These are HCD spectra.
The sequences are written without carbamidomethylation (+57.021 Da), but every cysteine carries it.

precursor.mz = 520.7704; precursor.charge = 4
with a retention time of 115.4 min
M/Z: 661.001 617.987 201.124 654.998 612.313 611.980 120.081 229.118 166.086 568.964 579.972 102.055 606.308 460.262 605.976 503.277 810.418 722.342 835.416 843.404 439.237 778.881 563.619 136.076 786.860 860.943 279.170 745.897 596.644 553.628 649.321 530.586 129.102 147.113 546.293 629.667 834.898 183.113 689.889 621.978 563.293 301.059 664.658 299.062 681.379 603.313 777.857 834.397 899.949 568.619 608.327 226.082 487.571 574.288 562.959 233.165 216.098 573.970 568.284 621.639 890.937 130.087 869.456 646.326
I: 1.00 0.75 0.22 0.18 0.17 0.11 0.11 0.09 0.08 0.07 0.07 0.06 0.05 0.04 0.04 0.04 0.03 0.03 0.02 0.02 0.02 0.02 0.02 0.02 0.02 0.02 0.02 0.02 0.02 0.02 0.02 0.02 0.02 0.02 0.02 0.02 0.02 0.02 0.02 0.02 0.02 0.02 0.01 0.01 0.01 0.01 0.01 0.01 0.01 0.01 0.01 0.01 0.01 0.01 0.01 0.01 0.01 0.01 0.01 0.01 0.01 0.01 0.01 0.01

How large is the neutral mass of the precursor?
Evaluating 4 × (m/z − 1.00728) gives 2079.052 Da.

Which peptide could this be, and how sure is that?
VENTEENRRQFREILF
How sure: 0.99

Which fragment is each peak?
661.001 = y15+++ | 617.987 = y14+++ | 201.124 = a2+ | 120.081 = Imm-F | 229.118 = b2+ | 166.086 = y1+ | 579.972 = y13+++ | 102.055 = Imm-E | 460.262 = y10+++ | 503.277 = y11+++ | 810.418 = y12-NH3++ | 860.943 = y13-NH3++ | 279.170 = y2+ | 745.897 = y11-NH3++ | 546.293 = y12+++ | 689.889 = y10++ | 681.379 = y10-NH3++ | 216.098 = NT internal | 869.456 = y13++